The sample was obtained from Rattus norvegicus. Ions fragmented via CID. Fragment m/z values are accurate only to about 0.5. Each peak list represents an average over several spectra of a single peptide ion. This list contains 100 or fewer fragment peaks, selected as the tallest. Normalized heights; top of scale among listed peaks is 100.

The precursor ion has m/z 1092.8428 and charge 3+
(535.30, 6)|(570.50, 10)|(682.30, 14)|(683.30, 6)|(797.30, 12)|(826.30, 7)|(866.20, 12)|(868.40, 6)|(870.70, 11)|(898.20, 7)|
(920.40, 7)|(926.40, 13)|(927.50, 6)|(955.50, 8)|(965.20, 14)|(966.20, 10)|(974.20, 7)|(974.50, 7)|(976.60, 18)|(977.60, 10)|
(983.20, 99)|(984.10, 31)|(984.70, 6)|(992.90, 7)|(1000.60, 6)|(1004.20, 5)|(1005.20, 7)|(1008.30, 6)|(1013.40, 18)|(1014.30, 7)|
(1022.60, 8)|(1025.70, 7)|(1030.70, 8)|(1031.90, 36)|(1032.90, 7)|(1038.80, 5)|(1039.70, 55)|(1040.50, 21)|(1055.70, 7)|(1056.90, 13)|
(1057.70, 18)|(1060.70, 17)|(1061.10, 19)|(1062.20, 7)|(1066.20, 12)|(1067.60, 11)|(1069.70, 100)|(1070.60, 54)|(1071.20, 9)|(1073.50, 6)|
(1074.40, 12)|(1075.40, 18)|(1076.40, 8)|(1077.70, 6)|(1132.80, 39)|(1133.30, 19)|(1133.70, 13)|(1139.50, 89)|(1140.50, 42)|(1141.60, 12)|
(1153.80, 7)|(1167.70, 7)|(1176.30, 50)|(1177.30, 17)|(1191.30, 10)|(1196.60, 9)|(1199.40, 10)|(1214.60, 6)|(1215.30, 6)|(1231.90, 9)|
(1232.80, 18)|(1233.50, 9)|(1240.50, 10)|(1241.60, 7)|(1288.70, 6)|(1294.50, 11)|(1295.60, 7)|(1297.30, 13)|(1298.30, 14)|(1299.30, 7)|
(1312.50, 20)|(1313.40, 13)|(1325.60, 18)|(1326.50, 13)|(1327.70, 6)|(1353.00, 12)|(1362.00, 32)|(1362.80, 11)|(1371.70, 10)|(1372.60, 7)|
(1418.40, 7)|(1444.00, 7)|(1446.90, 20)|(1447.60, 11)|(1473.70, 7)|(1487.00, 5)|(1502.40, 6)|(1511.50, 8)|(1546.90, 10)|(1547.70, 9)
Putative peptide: AIAEGIEELSADLPQREEGEPSSADFGSSER (0.99)
Modified residues: none; Molecular formula: C136H214N38O56; Calculated mass: 3275.5066 Da; Share of listed intensity explained: 58%; Bonds covered: 19 of 30; Order not shown by the fragments: A1-I2, A3-E4, A11-D12, P14-Q15, R16-E18, P21-S22, G27-R31
Peak assignments:
m/z 1069.70: b20^2+
m/z 983.20: y18^2+
m/z 1139.50: y11
m/z 1039.70: y19^2+
m/z 1176.30: y22^2+
m/z 1140.50: y11 isotope
m/z 1132.80: y21^2+
m/z 1031.90: y29^3+
m/z 1362.00: y25^2+
m/z 1312.50: b13
m/z 1446.90: y27^2+
m/z 976.60: b18^2+
m/z 1325.60: y13
m/z 1232.80: y23^2+
m/z 1013.40: b10
m/z 1060.70: b20-H2O^2+
m/z 682.30: y6
m/z 1298.30: b25^2+
m/z 926.40: b9
m/z 1297.30: y24^2+
m/z 1313.40: b13 isotope
m/z 1326.50: y13 isotope
m/z 797.30: y7
m/z 870.70: y16^2+
m/z 1546.90: y29^2+
m/z 1371.70: b26^2+
m/z 570.50: y11^2+
m/z 1240.50: b24^2+
m/z 1199.40: b12
m/z 955.50: y9
m/z 1005.20: b19^2+
m/z 1418.40: y26^2+
m/z 1014.30: b10 isotope
m/z 868.40: y8
m/z 927.50: b9 isotope
m/z 683.30: y6 isotope
m/z 535.30: y5